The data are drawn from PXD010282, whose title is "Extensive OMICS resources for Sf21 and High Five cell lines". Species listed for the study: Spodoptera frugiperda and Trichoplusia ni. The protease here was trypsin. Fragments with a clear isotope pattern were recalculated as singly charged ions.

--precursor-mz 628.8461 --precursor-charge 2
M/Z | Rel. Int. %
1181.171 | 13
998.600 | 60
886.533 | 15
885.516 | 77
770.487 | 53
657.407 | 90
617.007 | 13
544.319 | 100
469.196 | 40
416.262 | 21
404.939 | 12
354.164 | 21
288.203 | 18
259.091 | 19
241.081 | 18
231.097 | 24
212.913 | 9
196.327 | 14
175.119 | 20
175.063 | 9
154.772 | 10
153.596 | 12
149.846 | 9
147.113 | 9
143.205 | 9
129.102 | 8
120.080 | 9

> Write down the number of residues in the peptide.
10 residues in total.

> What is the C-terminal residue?
Arginine, R.

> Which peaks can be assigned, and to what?
y1 +R: 175.119
y2 +L: 288.203
y3 +Q: 416.262
y4 +Q: 544.319
y5 +L: 657.407
y6 +L: 770.487
y7 +D: 885.516
y8 +L: 998.600
b2 +EE: 259.091
b2-18: 241.081
b3-18: 354.164
b4-18: 469.196
a2: 231.097

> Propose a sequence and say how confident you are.
1. EELDLLQQLR, almost certain, 99%

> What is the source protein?
Leucine-rich repeat and calponin homology domain-containing protein 1-like (LOC113506963, A0A7E5WZI6, Trichoplusia ni), residues 607 to 616 (not unique: other genes encoding it, 1).

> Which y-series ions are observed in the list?
y1, y2, y3, y4, y5, y6, y7 and y8.

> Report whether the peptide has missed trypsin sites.
None were missed.